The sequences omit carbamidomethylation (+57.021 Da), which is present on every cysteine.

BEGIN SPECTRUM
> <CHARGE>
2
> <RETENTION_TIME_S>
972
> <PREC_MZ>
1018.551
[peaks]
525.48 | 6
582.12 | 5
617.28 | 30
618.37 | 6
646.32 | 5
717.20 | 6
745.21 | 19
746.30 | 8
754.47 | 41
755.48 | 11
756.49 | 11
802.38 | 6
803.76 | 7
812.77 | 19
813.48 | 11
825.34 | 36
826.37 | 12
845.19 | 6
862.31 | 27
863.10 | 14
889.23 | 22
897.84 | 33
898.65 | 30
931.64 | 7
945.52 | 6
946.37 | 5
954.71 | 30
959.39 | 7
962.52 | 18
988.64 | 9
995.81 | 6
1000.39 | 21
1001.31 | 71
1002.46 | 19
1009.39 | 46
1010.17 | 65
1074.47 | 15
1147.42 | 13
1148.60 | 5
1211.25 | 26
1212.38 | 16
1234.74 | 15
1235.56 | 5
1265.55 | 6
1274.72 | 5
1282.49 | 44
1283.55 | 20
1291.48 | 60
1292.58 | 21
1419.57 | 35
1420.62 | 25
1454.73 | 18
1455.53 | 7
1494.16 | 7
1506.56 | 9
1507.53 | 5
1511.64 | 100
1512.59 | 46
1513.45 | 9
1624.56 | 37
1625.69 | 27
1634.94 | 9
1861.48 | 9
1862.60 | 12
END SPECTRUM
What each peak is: 582.12 -> b6 | 617.28 -> y5 | 618.37 -> y5 isotope | 646.32 -> y12 2+ | 717.20 -> a7 | 745.21 -> b7 | 746.30 -> b7 isotope | 754.47 -> y6 | 755.48 -> y6 isotope | 756.49 -> y14 2+ | 802.38 -> b8 | 803.76 -> y15-H2O 2+ | 812.77 -> y15 2+ | 825.34 -> y7 | 826.37 -> y7 isotope | 862.31 -> y16 2+ | 889.23 -> b9 | 897.84 -> y17 2+ | 954.71 -> y18 2+ | 962.52 -> y8 | 1000.39 -> b10-NH3 | 1009.39 -> precursor-H2O 2+ | 1010.17 -> precursor-NH3 2+ | 1074.47 -> b11 | 1147.42 -> y10 | 1148.60 -> y10 isotope | 1211.25 -> b12 | 1212.38 -> b12 isotope | 1265.55 -> b13-NH3 | 1282.49 -> b13 | 1283.55 -> b13 isotope | 1291.48 -> y12 | 1292.58 -> y12 isotope | 1419.57 -> b14 | 1420.62 -> b14 isotope | 1454.73 -> y13 | 1455.53 -> y13 isotope | 1506.56 -> b15 | 1507.53 -> b15 isotope | 1511.64 -> y14 | 1512.59 -> y14 isotope | 1624.56 -> y15 | 1625.69 -> y15 isotope
Candidate peptides:
1. KIAVIGYGSQGHAHSQNLR 0.99
Molecular formula: C88H142N30O26 | Theoretical neutral mass: 2035.0712 Da | Explained intensity: 79% | Bond coverage: 14 of 18 | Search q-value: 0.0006 | Species: Trichococcus patagoniensis | Neutral mass: 2035.087 Da | Stretches of unproven order: Q10-G11, Q16-R19

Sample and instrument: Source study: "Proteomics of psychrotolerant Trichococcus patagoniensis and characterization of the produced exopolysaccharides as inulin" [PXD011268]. Species sampled: Trichococcus patagoniensis. Sample conditions: strain: DSM 18806T; material: cells; treatment: growth at 0 °C; extract: French press lysate, in-gel tryptic digest; fraction: gel slice c. Proteins were proteolysed with trypsin. MS instrument: LTQ Orbitrap | fragmentation: CID. Fragment masses are of low resolution, good to about 0.5 m/z.